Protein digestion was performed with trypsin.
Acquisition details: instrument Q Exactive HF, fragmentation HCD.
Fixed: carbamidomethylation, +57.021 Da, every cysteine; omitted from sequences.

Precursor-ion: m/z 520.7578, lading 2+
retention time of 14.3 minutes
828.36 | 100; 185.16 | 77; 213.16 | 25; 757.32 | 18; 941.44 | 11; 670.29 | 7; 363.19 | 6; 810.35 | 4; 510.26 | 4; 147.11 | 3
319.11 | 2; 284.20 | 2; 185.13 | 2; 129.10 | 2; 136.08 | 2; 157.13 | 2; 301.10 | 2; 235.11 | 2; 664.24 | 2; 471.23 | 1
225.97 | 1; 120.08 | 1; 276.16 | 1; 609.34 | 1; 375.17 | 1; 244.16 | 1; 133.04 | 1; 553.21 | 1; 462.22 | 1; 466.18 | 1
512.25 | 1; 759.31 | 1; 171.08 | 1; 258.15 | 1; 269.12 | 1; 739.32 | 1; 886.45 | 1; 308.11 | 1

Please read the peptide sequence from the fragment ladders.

The precursor has m/z 520.7578 and charge 2+, which gives a neutral mass of 1039.501 Da.

y-ion series, C-terminus onward, starting at 19.018 (water plus a proton):
y1 147.11: +128.09 = K
y2 276.16: +129.05 = E
y3 363.19: +87.03 = S
y4 510.26: +147.07 = F
y5 670.29: +160.03 = C(+57.02)
y6 757.32: +87.03 = S
y7 828.36: +71.04 = A
y8 941.44: +113.08 = L/I
Gap from the last y ion to MH+: 99.07 = V

b series, reading in from the N-terminus, initial value a proton (1.007):
b2 213.16: +212.15 = a gap, perhaps L/I + V
b3 284.20: +71.04 = A

VIASCFSEK, calculated mass 1039.501 Da, is the peptide that was matched. The steps do not tell L from I, so the letters chosen there are not shown by the ladders.

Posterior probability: 0.99
Fragment annotation: 147.11 (y1); 276.16 (y2); 363.19 (y3); 510.26 (y4); 670.29 (y5); 757.32 (y6); 828.36 (y7); 941.44 (y8); 471.23 (y8++); 213.16 (b2); 284.20 (b3); 129.10 (y1-H2O); 258.15 (y2-H2O); 810.35 (y7-H2O); 462.22 (y8-H2O++); 185.16 (a2); 157.13 (int IA-CO); 185.13 (int IA); 235.11 (int FS); 301.10 (int ASC-H2O); 308.11 (int CF); 319.11 (int ASC); 466.18 (int ASCF); 120.08 (F immonium); 133.04 (C(cam) immonium)